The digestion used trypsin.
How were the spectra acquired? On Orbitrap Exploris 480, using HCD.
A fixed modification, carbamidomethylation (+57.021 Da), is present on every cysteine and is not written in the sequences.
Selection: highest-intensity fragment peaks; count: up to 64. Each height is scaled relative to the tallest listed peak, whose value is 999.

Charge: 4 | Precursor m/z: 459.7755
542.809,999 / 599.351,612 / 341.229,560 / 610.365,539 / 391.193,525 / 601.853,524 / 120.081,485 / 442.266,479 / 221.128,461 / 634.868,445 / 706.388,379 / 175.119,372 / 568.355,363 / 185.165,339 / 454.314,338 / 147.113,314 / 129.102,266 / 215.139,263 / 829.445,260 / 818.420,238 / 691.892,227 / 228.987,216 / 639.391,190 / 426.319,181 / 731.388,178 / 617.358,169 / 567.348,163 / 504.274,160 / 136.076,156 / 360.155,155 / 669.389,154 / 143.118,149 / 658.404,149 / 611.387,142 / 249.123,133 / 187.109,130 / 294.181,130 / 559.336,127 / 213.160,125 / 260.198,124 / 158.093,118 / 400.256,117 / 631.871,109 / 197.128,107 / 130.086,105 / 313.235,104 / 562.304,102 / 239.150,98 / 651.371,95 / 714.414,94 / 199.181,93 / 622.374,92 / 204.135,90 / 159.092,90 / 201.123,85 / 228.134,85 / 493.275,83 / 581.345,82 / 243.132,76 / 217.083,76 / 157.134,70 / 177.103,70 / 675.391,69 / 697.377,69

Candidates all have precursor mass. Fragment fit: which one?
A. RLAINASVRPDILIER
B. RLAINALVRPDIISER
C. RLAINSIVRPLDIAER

Chosen: B (RLAINALVRPDIISER). Totals of matched b and y ions: 8 for A, 15 for B and 6 for C.

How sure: 0.99
Interpreted peaks: {"y1-NH3": 158.093, "y1": 175.119, "LV-CO internal": 185.165, "IS internal": 201.123, "LV internal": 213.160, "SE internal": 217.083, "IN internal": 228.134, "a3": 313.235, "b3": 341.229, "y3": 391.193, "a4": 426.319, "b4": 454.314, "y8++": 493.275, "y4": 504.274, "y9++": 542.809, "b5": 568.355, "y10++": 599.351, "b11-NH3++": 601.853, "b11++": 610.365, "y5": 617.358, "y11++": 634.868, "b6": 639.391, "y12++": 691.892, "y7": 829.445}